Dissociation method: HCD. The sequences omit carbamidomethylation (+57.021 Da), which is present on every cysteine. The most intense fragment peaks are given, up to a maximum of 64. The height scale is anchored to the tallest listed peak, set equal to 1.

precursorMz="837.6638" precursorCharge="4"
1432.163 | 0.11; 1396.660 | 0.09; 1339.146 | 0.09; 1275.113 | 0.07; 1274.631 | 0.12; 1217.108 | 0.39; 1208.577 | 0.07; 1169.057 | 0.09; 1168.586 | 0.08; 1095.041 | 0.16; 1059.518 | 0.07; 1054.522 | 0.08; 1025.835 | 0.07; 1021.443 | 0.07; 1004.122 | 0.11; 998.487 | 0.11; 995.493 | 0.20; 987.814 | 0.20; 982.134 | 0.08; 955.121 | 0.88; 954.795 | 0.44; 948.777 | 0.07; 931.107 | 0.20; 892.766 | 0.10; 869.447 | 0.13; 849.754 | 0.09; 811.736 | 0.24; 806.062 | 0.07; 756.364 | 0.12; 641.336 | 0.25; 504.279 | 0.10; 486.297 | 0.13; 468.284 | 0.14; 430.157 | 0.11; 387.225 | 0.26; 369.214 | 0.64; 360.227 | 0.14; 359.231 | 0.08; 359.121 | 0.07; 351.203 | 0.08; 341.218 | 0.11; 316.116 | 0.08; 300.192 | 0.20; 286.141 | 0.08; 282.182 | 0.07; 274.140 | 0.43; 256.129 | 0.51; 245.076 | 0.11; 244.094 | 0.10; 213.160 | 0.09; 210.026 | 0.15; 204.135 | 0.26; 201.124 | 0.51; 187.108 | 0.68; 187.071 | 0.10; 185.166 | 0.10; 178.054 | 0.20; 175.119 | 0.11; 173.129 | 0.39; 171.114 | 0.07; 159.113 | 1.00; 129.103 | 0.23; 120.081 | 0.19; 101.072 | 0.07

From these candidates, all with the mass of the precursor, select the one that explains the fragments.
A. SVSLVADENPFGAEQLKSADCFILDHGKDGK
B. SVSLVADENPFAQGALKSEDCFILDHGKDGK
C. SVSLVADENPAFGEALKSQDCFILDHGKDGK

The answer is B, SVSLVADENPFAQGALKSEDCFILDHGKDGK.

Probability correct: 99%
Peaks accounted for: 101.072 Q immonium, 120.081 F immonium, 129.103 y(1)-H2O, 159.113 a(2), 171.114 VA internal, 173.129 SL-CO internal, 185.166 LV-CO internal, 187.071 AD internal, 187.108 b(2), 201.124 SL internal, 204.135 y(2), 213.160 LV internal, 244.094 EN internal, 245.076 DE internal, 256.129 b(3)-H2O, 274.140 b(3), 282.182 VSL-H2O internal, 286.141 VAD internal, 300.192 VSL internal, 316.116 ADE internal, 359.121 DEN internal, 359.231 a(4), 369.214 b(4)-H2O, 387.225 b(4), 430.157 ADEN internal, 468.284 b(5)-H2O, 486.297 b(5), 504.279 y(5), 641.336 y(6), 756.364 y(7), 811.736 y(22)^3+, 849.754 y(23)^3+, 869.447 y(8), 892.766 y(24)^3+, 931.107 y(25)^3+, 948.777 b(26)^3+, 954.795 y(26)^3+, 955.121 y(26)^3+ isotope, 987.814 y(27)^3+, 995.493 y(18)^2+, 1054.522 y(29)^3+, 1059.518 y(19)^2+, 1095.041 y(20)^2+, 1168.586 y(21)^2+, 1208.577 y(22)-NH3^2+, 1217.108 y(22)^2+